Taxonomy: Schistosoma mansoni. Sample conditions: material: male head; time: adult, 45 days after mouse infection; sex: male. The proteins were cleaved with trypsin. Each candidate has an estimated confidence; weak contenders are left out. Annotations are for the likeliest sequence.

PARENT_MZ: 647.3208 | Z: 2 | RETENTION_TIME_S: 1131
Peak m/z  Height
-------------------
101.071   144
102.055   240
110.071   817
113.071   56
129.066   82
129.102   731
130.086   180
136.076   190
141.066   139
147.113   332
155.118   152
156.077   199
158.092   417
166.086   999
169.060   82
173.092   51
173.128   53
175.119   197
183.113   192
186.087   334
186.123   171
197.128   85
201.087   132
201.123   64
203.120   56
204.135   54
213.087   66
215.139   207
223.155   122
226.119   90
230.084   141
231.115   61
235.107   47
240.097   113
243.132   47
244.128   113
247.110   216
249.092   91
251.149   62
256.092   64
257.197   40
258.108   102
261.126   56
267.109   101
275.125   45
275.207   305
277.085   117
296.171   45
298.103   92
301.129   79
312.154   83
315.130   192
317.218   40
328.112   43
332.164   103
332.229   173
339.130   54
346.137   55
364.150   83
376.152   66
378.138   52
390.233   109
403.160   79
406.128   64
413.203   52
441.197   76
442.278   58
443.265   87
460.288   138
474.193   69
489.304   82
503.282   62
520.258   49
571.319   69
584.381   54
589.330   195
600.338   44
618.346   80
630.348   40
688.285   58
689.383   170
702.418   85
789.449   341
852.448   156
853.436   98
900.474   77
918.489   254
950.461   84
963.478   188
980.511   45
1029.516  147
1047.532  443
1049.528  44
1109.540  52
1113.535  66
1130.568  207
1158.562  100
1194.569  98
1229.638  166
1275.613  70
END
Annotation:
129.102 → y1-H2O+
1047.532 → y9+
789.449 → y7+
147.113 → y1+
275.207 → y2+
918.489 → y8+
102.055 → E immonium
247.110 → b2+
1130.568 → y10-CH4SO+
589.330 → y5+
183.113 → b2-CH4SO+
315.130 → int. EQG
130.086 → y1-NH3+
332.229 → y3+
1029.516 → y9-H2O+
101.071 → Q immonium
460.288 → y4+
1194.569 → y10+
443.265 → y4-NH3+
702.418 → y6+
312.154 → b3-CH4SO+
900.474 → y8-H2O+
441.197 → b4-CH4SO+
571.319 → y5-H2O+
376.152 → b3+
406.128 → int. M[Oxidation]EE
442.278 → y4-H2O+
257.197 → y2-H2O+
Interpretation: VM[Oxidation]EESIEQGKK
How sure: very high, 99%
Mods: oxidation on M2; Precursor error: -0.9 ppm; Bonds covered: 10 of 10